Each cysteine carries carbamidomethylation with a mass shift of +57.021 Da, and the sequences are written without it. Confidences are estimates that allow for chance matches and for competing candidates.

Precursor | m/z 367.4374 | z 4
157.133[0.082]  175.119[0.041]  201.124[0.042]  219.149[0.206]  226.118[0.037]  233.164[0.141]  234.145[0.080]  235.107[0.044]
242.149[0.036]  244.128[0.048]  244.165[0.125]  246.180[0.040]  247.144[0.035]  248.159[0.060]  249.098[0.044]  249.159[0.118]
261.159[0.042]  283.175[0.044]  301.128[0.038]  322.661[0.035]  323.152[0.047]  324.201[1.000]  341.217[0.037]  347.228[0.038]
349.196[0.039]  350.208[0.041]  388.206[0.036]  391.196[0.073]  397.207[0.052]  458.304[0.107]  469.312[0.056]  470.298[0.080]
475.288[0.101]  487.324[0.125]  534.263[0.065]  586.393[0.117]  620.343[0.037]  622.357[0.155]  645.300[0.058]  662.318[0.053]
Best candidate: KDFETAIQHYSK
How sure: 99%
PTMs: none
Chemical formula: C66H99N17O21
Calculated monoisotopic mass: 1465.7201 Da
Fragment ions: y2 at 234.145; y3 at 397.207; y4 at 534.263; y5 at 662.318; y6++ at 388.206; b2 at 244.128; b3 at 391.196; y5-NH3 at 645.300; y5-H2O++ at 322.661; y5-NH3++ at 323.152; b2-H2O at 226.118

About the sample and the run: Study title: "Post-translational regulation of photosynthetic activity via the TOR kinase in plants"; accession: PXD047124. Species: Nicotiana benthamiana. Sample conditions: material: leaf; treatment: biotin labelling; extract: streptavidin enrichment of biotinylated proteins. Digestion enzyme: trypsin. Which instrument and fragmentation? Q Exactive and HCD.